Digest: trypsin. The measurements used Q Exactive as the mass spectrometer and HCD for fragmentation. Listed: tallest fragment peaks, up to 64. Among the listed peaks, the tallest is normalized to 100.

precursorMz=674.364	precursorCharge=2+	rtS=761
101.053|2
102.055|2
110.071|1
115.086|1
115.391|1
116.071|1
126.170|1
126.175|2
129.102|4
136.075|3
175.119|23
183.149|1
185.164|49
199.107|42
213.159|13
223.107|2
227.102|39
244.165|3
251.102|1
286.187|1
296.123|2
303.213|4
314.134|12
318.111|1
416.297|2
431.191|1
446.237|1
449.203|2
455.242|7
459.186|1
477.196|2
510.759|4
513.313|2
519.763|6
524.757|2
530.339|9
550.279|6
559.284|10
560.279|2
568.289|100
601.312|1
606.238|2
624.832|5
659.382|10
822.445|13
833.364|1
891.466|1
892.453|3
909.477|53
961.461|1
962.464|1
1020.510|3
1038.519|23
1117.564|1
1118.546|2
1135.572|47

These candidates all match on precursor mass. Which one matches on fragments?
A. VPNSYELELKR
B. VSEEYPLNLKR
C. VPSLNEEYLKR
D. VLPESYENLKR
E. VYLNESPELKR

D

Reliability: firm, 99%
Fragment annotation:
102.055: Imm-E
136.075: Imm-Y
175.119: y1+
185.164: a2+
199.107: internal PE-CO
213.159: b2+
223.107: internal SY-CO
227.102: internal PE
251.102: internal SY
286.187: y2-NH3+
296.123: internal PES-H2O
303.213: y2+
314.134: internal PES
416.297: y3+
446.237: y7-H2O++
455.242: y7++
477.196: internal PESY
510.759: y8-H2O++
513.313: y4-NH3+
519.763: y8++
530.339: y4+
559.284: y9-H2O++
568.289: y9++
606.238: internal PESYE
624.832: y10++
659.382: y5+
822.445: y6+
891.466: y7-H2O+
892.453: y7-NH3+
909.477: y7+
1020.510: y8-H2O+
1038.519: y8+
1117.564: y9-H2O+
1118.546: y9-NH3+
1135.572: y9+